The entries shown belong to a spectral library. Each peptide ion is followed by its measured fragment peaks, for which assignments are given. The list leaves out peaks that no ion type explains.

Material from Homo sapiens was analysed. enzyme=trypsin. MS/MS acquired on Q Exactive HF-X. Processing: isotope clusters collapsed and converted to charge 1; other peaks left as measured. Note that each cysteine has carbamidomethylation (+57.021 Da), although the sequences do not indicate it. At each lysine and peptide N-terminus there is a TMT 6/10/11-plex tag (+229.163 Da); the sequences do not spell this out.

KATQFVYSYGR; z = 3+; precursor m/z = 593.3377
m/z: 101.071; Int: 0.05 Imm-Q
m/z: 112.087; Int: 0.06 Imm-R-NH3
m/z: 120.081; Int: 0.11 Imm-F
m/z: 136.076; Int: 0.32 Imm-Y
m/z: 158.093; Int: 0.10 y1-NH3
m/z: 175.119; Int: 0.19 y1
m/z: 215.114; Int: 0.07 y2-NH3
m/z: 230.171; Int: 1.00 cleaved tag
m/z: 378.178; Int: 0.05 y3-NH3
m/z: 482.236; Int: 0.07 y4
m/z: 559.435; Int: 0.13 a1
m/z: 587.430; Int: 0.12 b1
m/z: 630.472; Int: 0.09 a2
m/z: 645.300; Int: 0.14 y5
m/z: 658.467; Int: 0.06 b2
m/z: 731.519; Int: 0.11 a3
m/z: 759.511; Int: 0.11 b3
m/z: 859.577; Int: 0.16 a4
m/z: 887.574; Int: 0.37 b4
m/z: 1006.647; Int: 0.19 a5
m/z: 1034.642; Int: 0.36 b5
Conf.: 99%

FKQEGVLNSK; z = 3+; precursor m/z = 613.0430
m/z: 101.071; Int: 0.13 Imm-Q
m/z: 102.055; Int: 0.07 Imm-E
m/z: 230.171; Int: 1.00 cleaved tag
m/z: 376.277; Int: 0.23 y1
m/z: 377.240; Int: 0.05 b1
m/z: 463.309; Int: 0.37 y2
m/z: 577.351; Int: 0.14 y3
m/z: 690.437; Int: 0.11 y4
m/z: 834.562; Int: 0.04 a3
m/z: 846.527; Int: 0.06 y6
m/z: 862.557; Int: 0.05 b3
m/z: 991.596; Int: 0.11 b4
m/z: 1048.622; Int: 0.26 b5
m/z: 1147.685; Int: 0.21 b6
Conf.: 99%

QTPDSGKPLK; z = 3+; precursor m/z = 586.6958
m/z: 101.071; Int: 0.05 Imm-Q
m/z: 230.171; Int: 1.00 cleaved tag
m/z: 330.235; Int: 0.12 a1
m/z: 358.230; Int: 0.31 b1
m/z: 376.277; Int: 0.30 y1
m/z: 431.284; Int: 0.07 a2
m/z: 459.278; Int: 0.15 b2
m/z: 502.320; Int: 0.04 int SGK
m/z: 671.358; Int: 0.16 b4
m/z: 714.400; Int: 0.04 int PDSGK
m/z: 1087.727; Int: 0.38 y6
m/z: 1299.808; Int: 0.28 y8
m/z: 1400.857; Int: 0.13 y9
m/z: 1758.079; Int: 0.95 precursor
Conf.: 99%

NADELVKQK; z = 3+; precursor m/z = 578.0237
m/z: 230.171; Int: 0.33 cleaved tag
m/z: 316.219; Int: 0.03 a1
m/z: 344.214; Int: 0.07 b1
m/z: 376.277; Int: 0.08 y1
m/z: 387.256; Int: 0.02 a2
m/z: 415.251; Int: 0.03 b2
m/z: 487.308; Int: 0.02 y2-NH3
m/z: 504.335; Int: 0.08 y2
m/z: 530.279; Int: 0.13 b3
m/z: 631.327; Int: 0.02 a4
m/z: 659.321; Int: 0.08 b4
m/z: 744.411; Int: 0.01 a5
m/z: 772.406; Int: 0.07 b5
m/z: 861.594; Int: 0.07 y3
m/z: 871.474; Int: 0.05 b6
m/z: 960.663; Int: 0.05 y4
m/z: 1073.748; Int: 0.05 y5
m/z: 1184.776; Int: 0.01 y6-H2O
m/z: 1202.791; Int: 0.10 y6
m/z: 1228.734; Int: 0.04 b7
m/z: 1317.815; Int: 0.03 y7
m/z: 1328.794; Int: 0.02 a8
m/z: 1356.791; Int: 0.03 b8
m/z: 1388.855; Int: 0.05 y8
m/z: 1732.061; Int: 1.00 precursor
Conf.: 99%